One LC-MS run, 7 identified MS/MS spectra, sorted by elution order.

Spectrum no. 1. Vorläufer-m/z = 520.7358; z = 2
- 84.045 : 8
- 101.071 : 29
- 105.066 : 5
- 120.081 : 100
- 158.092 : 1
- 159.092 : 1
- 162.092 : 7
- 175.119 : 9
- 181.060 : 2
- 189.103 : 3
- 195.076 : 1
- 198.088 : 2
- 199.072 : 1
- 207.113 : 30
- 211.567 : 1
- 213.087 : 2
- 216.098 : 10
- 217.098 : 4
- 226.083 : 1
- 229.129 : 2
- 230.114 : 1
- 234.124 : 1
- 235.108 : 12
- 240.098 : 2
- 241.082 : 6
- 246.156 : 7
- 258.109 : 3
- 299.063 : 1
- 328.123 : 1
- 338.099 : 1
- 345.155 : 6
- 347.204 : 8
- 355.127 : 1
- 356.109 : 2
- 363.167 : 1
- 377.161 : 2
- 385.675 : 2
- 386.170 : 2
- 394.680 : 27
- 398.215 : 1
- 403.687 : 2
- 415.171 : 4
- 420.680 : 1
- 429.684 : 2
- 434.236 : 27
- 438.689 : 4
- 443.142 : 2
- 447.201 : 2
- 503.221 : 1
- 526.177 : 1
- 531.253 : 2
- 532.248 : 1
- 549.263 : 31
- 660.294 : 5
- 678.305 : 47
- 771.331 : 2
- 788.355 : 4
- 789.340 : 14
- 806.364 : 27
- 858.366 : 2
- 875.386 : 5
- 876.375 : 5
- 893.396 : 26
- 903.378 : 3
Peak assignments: 175.119 y1 | 246.156 y2 | 347.204 y3 | 434.236 y4 | 549.263 y5 | 678.305 y6 | 806.364 y7 | 403.687 y7^2+ | 893.396 y8 | 447.201 y8^2+ | 235.108 b2 | 363.167 b3 | 158.092 y1-17 | 229.129 y2-17 | 531.253 y5-18 | 660.294 y6-18 | 788.355 y7-18 | 789.340 y7-17 | 394.680 y7-18^2+ | 875.386 y8-18 | 876.375 y8-17 | 438.689 y8-17^2+ | 217.098 b2-18 | 345.155 b3-18 | 207.113 a2 | 198.088 int SQ-18 | 216.098 int SQ | 230.114 int QE-28 | 240.098 int QE-18 | 258.109 int QE | 84.045 E-18 immonium | 101.071 Q immonium | 120.081 F immonium
Interpretation: FSQEN[Deamidated]STAR
Probability correct: 0.99

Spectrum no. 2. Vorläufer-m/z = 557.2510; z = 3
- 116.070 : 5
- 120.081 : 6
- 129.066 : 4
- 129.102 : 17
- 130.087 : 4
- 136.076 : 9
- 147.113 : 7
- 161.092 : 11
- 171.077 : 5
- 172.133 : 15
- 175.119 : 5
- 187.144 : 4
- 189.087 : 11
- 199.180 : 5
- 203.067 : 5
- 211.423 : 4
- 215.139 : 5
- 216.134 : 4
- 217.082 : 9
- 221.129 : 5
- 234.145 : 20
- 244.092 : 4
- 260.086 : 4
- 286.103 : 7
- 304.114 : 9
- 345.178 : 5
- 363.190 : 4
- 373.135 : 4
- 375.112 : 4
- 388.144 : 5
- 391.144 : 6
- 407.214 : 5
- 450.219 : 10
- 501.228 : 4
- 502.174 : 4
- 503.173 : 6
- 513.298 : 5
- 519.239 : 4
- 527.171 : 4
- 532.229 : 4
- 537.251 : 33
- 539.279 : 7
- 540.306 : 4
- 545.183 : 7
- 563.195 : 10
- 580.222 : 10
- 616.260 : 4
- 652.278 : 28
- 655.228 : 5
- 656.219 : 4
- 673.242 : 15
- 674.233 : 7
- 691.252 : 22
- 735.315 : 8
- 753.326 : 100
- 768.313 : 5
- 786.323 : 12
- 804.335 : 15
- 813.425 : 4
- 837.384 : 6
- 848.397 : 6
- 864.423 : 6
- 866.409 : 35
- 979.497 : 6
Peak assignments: 147.113 y1 | 234.145 y2 | 363.190 y3 | 450.219 y4 | 537.251 y5 | 652.278 y6 | 753.326 y7 | 866.409 y8 | 979.497 y9 | 189.087 b2 | 304.114 b3 | 391.144 b4 | 563.195 b6 | 691.252 b7 | 804.335 b8 | 129.102 y1-18 | 130.087 y1-17 | 216.134 y2-18 | 345.178 y3-18 | 519.239 y5-18 | 735.315 y7-18 | 848.397 y8-18 | 171.077 b2-18 | 286.103 b3-18 | 373.135 b4-18 | 545.183 b6-18 | 673.242 b7-18 | 786.323 b8-18 | 161.092 a2 | 187.144 int IT-28 | 203.067 int SD | 215.139 int IT | 217.082 int TN[Deamidated] | 244.092 int DQ | 260.086 int DSG | 375.112 int DSGD | 388.144 int SGDQ
Interpretation: TSDSGDQLITN[Deamidated]SSESK
Probability correct: 0.99

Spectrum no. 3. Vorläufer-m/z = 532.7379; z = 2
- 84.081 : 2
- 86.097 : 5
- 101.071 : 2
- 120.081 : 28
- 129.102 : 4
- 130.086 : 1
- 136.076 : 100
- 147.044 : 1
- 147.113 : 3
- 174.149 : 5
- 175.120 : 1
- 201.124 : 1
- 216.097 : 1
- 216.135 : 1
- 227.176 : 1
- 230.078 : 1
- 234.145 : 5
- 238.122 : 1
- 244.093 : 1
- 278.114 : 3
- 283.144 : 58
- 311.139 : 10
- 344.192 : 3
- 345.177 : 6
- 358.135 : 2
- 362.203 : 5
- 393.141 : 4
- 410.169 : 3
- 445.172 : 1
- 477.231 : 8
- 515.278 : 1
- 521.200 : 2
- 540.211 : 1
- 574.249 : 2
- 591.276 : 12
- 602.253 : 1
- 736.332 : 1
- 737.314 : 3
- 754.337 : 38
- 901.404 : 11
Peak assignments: 147.113 y1 | 234.145 y2 | 362.203 y3 | 477.231 y4 | 591.276 y5 | 754.337 y6 | 901.404 y7 | 311.139 b2 | 129.102 y1-18 | 130.086 y1-17 | 216.135 y2-18 | 344.192 y3-18 | 345.177 y3-17 | 574.249 y5-17 | 736.332 y6-18 | 737.314 y6-17 | 283.144 a2 | 216.097 int QS | 230.078 int NN[Deamidated] | 244.093 int N[Deamidated]Q | 278.114 int YN | 358.135 int NN[Deamidated]Q | 393.141 int YNN[Deamidated] | 521.200 int YNN[Deamidated]Q | 540.211 int FYNN[Deamidated] | 84.081 K-17 immonium | 101.071 Q immonium | 120.081 F immonium | 136.076 Y immonium
Interpretation: YFYNN[Deamidated]QSK
Probability correct: 0.99

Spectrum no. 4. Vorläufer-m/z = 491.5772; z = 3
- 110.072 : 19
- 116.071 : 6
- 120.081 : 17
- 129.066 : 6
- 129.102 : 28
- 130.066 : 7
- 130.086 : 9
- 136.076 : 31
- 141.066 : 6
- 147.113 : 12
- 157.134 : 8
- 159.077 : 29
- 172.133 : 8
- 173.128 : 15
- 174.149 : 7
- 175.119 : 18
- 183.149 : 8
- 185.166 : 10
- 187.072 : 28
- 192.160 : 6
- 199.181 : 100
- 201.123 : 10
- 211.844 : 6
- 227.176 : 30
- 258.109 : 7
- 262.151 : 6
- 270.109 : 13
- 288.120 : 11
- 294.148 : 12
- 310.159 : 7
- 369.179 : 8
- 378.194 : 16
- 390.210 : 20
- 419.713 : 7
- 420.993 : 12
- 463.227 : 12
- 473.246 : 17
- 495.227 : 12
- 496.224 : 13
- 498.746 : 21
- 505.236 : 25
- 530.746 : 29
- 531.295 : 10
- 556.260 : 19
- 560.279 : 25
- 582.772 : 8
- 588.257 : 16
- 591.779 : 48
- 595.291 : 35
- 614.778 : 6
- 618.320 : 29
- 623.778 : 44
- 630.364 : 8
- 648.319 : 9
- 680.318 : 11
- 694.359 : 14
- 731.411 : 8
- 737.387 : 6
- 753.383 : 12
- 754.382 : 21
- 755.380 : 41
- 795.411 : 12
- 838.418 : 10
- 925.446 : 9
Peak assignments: 175.119 y1 | 262.151 y2 | 390.210 y3 | 505.236 y4 | 618.320 y5 | 755.380 y6 | 378.194 y6^2+ | 495.227 y8^2+ | 530.746 y9^2+ | 588.257 y10^2+ | 623.778 y11^2+ | 680.318 y12^2+ | 227.176 b2 | 838.418 y7-64 | 925.446 y8-64 | 463.227 y8-64^2+ | 498.746 y9-64^2+ | 556.260 y10-64^2+ | 591.779 y11-64^2+ | 614.778 y11-18^2+ | 648.319 y12-64^2+ | 199.181 a2 | 258.109 int ADA | 110.072 H immonium
Interpretation: LLADASM[Oxidation]HLN[Deamidated]QSR
Probability correct: 0.99

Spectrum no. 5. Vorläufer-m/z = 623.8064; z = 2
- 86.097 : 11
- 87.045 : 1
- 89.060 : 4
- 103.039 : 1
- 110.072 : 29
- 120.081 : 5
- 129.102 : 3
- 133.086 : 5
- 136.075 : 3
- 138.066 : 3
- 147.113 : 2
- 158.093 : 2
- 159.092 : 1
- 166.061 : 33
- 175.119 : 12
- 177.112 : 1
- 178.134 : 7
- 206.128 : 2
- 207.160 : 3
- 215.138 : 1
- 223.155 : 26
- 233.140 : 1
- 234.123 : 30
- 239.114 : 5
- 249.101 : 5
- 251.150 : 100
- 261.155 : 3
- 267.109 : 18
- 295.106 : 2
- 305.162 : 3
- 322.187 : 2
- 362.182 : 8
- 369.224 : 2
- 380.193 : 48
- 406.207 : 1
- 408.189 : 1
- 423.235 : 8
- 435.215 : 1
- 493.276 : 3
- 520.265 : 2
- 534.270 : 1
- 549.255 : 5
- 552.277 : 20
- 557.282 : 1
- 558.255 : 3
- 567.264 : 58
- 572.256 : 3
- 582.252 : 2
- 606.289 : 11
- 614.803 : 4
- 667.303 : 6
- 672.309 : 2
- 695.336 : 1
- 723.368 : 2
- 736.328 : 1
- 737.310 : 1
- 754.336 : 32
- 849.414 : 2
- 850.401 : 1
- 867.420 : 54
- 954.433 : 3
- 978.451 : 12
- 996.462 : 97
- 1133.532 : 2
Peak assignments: 175.119 y1 | 322.187 y2 | 423.235 y3 | 552.277 y4 | 667.303 y5 | 754.336 y6 | 867.420 y7 | 996.462 y8 | 567.264 y9^2+ | 251.150 b2 | 380.193 b3 | 493.276 b4 | 695.336 b6 | 158.093 y1-17 | 305.162 y2-17 | 406.207 y3-17 | 534.270 y4-18 | 736.328 y6-18 | 737.310 y6-17 | 849.414 y7-18 | 850.401 y7-17 | 978.451 y8-18 | 558.255 y9-18^2+ | 233.140 b2-18 | 362.182 b3-18 | 223.155 a2 | 614.803 p-18^2+ | 239.114 int HE-28 | 267.109 int HE | 86.097 L/I immonium | 110.072 H immonium | 120.081 F immonium
Interpretation: LHEISN[Deamidated]ETFR
Probability correct: 0.99

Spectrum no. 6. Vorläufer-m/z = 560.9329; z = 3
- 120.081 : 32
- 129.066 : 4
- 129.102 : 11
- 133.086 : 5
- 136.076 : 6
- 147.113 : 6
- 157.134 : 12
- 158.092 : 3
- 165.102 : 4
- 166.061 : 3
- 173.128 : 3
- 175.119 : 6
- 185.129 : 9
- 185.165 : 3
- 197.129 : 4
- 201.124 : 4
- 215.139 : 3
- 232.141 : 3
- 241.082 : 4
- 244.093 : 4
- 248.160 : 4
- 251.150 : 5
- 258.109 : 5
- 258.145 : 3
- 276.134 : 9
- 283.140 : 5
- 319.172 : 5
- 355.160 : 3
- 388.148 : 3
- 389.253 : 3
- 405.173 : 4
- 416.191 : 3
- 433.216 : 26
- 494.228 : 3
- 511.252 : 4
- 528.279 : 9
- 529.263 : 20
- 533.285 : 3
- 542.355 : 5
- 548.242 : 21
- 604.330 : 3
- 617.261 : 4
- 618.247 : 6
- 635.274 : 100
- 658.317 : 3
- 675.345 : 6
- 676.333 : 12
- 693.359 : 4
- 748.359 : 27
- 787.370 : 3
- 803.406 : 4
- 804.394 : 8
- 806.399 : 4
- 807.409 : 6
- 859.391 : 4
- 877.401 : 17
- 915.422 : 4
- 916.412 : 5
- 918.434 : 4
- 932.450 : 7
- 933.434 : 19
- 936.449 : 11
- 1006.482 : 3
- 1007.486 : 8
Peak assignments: 175.119 y1 | 232.141 y2 | 319.172 y3 | 433.216 y4 | 548.242 y5 | 635.274 y6 | 748.359 y7 | 877.401 y8 | 258.145 b2 | 529.263 b5 | 676.333 b6 | 804.394 b7 | 933.434 b8 | 158.092 y1-17 | 416.191 y4-17 | 617.261 y6-18 | 618.247 y6-17 | 859.391 y8-18 | 494.228 y9-18^2+ | 355.160 b3-18 | 511.252 b5-18 | 658.317 b6-18 | 787.370 b7-17 | 915.422 b8-18 | 916.412 b8-17 | 173.128 int IS-28 | 201.124 int IS | 258.109 int QE | 276.134 int FQ | 120.081 F immonium
Interpretation: KEN[Deamidated]GVFQEISN[Deamidated]NSGR
Probability correct: 0.90

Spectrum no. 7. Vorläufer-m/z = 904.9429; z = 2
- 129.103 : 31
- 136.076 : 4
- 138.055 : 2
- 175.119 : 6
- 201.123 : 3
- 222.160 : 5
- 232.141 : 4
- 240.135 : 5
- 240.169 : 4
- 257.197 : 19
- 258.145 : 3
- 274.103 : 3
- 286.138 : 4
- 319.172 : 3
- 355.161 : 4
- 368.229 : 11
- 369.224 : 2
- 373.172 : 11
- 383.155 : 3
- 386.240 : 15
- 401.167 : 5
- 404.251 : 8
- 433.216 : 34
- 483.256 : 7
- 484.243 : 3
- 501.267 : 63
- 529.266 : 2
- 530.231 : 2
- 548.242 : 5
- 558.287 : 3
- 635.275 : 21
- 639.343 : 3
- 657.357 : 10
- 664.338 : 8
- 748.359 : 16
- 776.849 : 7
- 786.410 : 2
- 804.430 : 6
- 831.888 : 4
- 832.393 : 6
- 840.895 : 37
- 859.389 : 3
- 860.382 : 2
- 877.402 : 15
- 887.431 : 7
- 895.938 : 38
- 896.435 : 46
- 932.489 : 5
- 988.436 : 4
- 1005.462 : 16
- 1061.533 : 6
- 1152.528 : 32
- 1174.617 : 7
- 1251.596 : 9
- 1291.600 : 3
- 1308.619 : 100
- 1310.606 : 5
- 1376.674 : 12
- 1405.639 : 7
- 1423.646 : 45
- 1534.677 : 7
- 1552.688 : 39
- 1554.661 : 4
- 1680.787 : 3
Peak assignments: 175.119 y1 | 232.141 y2 | 319.172 y3 | 433.216 y4 | 548.242 y5 | 635.275 y6 | 748.359 y7 | 877.402 y8 | 1005.462 y9 | 1152.528 y10 | 1251.596 y11 | 1308.619 y12 | 1423.646 y13 | 1552.688 y14 | 776.849 y14^2+ | 1680.787 y15 | 840.895 y15^2+ | 257.197 b2 | 386.240 b3 | 501.267 b4 | 558.287 b5 | 657.357 b6 | 804.430 b7 | 932.489 b8 | 1061.533 b9 | 1174.617 b10 | 1376.674 b12 | 530.231 y5-18 | 859.389 y8-18 | 860.382 y8-17 | 988.436 y9-17 | 1291.600 y12-17 | 1405.639 y13-18 | 1534.677 y14-18 | 831.888 y15-18^2+ | 240.169 b2-17 | 368.229 b3-18 | 483.256 b4-18 | 484.243 b4-17 | 639.343 b6-18 | 786.410 b7-18 | 895.938 p-18^2+ | 896.435 p-17^2+ | 201.123 int IS | 240.135 int KE-18 | 258.145 int KE | 355.161 int KEN[Deamidated]-18 | 373.172 int KEN[Deamidated] | 401.167 int EN[Deamidated]GV | 832.393 y15-18^2+ M+1
Interpretation: KKEN[Deamidated]GVFQEISN[Deamidated]NSGR
Probability correct: 0.99

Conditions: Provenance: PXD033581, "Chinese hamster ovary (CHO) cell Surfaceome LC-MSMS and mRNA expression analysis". Origin (species): Cricetulus griseus. The sample: strain: CHO cells; material: cells; extract: cell surface capture N-glycopeptides (biotin hydrazide, streptavidin, PNGaseF release). Cleaved with trypsin. Measurements were performed with Q Exactive HF-X as the instrument.